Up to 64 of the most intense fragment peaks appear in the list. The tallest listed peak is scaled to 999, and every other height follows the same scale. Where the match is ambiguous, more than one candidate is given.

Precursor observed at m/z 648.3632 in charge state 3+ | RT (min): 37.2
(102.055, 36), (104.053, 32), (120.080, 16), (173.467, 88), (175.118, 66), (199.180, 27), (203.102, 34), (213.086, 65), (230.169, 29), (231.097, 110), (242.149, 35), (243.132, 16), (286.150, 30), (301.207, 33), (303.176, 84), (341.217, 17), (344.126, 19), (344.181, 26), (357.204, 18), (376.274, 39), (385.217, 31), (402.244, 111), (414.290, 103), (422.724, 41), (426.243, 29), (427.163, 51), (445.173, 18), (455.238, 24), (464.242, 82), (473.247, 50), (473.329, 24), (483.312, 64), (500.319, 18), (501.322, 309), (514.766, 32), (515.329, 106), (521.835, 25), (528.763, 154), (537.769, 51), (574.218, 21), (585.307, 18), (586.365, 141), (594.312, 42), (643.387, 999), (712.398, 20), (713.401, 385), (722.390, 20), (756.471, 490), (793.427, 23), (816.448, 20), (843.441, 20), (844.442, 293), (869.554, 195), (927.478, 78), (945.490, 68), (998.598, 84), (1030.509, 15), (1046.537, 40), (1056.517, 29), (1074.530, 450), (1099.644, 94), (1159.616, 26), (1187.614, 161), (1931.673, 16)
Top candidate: [+229.1629]-AISPN[+0.9840]MTELIGALVGAR - 98%
Modified residues: a TMT 6/10/11-plex tag on the N-terminus and deamidation on N5 | Theoretical neutral mass: 1942.0760 Da | Share of listed intensity explained: 84% | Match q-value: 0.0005 | Source protein: Nucleolar protein 58 (CTHT_0006520, G0RYF6) | Organism: Chaetomium thermophilum | Neutral mass: 1942.068 Da | Order taken from the database: P4-N5, G15-A16
Fragment matches:
| m/z | ion |
|---|---|
| 102.055 | imm. E |
| 104.053 | imm. M |
| 175.118 | y1 |
| 203.102 | int TE-CO |
| 213.086 | int PN[+0.9840] |
| 230.169 | intact tag |
| 231.097 | int TE |
| 242.149 | int IGA |
| 243.132 | int EL |
| 286.150 | y3-NH3 |
| 301.207 | b1 |
| 303.176 | y3 |
| 341.217 | int GALV |
| 344.126 | int PN[+0.9840]M |
| 344.181 | int TEL |
| 385.217 | y4-NH3 |
| 402.244 | y4 |
| 414.290 | b2 |
| 445.173 | int PN[+0.9840]MT |
| 473.329 | a3 |
| 483.312 | b3-H2O |
| 501.322 | b3 |
| 515.329 | y5 |
| 574.218 | int PN[+0.9840]MTE |
| 586.365 | y6 |
| 643.387 | y7 |
| 713.401 | b5 |
| 756.471 | y8 |
| 816.448 | a6 |
| 844.442 | b6 |
| 869.554 | y9 |
| 927.478 | b7-H2O |
| 945.490 | b7 |
| 998.598 | y10 |
| 1046.537 | a8 |
| 1056.517 | b8-H2O |
| 1074.530 | b8 |
| 1099.644 | y11 |
| 1159.616 | a9 |
| 1187.614 | b9 |

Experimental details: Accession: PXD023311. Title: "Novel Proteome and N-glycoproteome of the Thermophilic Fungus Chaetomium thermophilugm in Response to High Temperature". Sampled organism(s): Thermochaetoides thermophila. Experimental condition: strain: CGMCC 3.17990; material: mycelium; medium: CCM medium; time: 3 days growth; temperature: 30, 50 and 55 °C mixed in one TMT set; fraction: 6. Digestion of the proteins employed trypsin. Note that the data were acquired on Q Exactive Plus with HCD fragmentation.